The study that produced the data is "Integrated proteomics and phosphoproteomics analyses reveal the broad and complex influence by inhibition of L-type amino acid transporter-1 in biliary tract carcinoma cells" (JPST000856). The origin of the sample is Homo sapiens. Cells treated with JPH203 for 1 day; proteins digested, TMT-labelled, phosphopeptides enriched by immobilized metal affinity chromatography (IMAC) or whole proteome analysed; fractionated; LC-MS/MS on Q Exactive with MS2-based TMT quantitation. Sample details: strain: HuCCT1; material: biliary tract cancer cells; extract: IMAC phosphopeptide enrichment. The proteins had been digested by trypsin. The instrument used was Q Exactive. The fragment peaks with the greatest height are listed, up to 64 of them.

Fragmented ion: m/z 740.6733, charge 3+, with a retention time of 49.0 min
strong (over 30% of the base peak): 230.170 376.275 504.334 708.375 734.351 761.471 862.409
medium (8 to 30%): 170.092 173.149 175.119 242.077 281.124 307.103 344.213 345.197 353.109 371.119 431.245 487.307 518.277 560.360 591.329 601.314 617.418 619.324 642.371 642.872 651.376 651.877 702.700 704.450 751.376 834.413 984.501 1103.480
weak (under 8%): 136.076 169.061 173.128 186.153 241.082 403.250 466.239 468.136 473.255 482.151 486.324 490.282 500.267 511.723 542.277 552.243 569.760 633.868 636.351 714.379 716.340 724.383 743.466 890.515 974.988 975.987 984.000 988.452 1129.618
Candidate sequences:
1) [TMT6plex]-NSSTDQGS[Phospho]DEEGSLQK[TMT6plex], 99%
Mods: a TMT 6/10/11-plex tag on the N-terminus, phosphorylation on S8 and a TMT 6/10/11-plex tag on K16
Molecular formula: C80[13C]8H145N22[15N]2O40P
Calculated monoisotopic mass: 2218.9997 Da
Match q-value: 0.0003
Order not fixed by the main ion series: G7-E10
Identified fragments: 230.170 (whole tag), 344.213 (b(1)), 376.275 (y(1)), 403.250 (a(2)), 431.245 (b(2)), 486.324 (y(2)-H2O), 487.307 (y(2)-NH3), 490.282 (a(3)), 500.267 (b(3)-H2O), 504.334 (y(2)), 518.277 (b(3)), 591.329 (a(4)), 601.314 (b(4)-H2O), 617.418 (y(3)), 619.324 (b(4)), 704.450 (y(4)), 716.340 (b(5)-H2O), 734.351 (b(5)), 743.466 (y(5)-H2O), 761.471 (y(5)), 834.413 (a(6)), 862.409 (b(6)), 890.515 (y(6)), 988.452 (b(8)-H3PO4), 1103.480 (b(9)-H3PO4)